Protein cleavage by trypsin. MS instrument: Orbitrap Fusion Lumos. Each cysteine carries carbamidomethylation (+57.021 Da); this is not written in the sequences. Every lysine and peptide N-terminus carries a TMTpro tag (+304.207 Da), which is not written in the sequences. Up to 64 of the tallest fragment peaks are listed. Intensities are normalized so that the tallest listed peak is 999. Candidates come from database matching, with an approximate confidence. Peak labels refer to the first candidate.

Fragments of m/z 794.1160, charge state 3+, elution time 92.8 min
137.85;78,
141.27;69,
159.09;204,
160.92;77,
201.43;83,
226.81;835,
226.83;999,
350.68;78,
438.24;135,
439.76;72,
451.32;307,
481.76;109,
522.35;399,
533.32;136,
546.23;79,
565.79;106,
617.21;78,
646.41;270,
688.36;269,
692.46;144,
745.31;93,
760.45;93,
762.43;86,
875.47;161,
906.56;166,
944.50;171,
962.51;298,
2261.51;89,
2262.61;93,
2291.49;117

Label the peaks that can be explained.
{"y1": 451.32, "y2": 522.35, "y4": 692.46, "y6": 906.56, "b2": 533.32, "b3": 646.41, "b4": 760.45, "b5": 875.47, "b6": 962.51, "b6-H2O": 944.50, "immonium W": 159.09}

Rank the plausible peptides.
1. DLINDSWNLVVDGLAK (prob. 0.99)

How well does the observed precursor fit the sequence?
Calculated m/z: 794.1171; error: -1.4 ppm.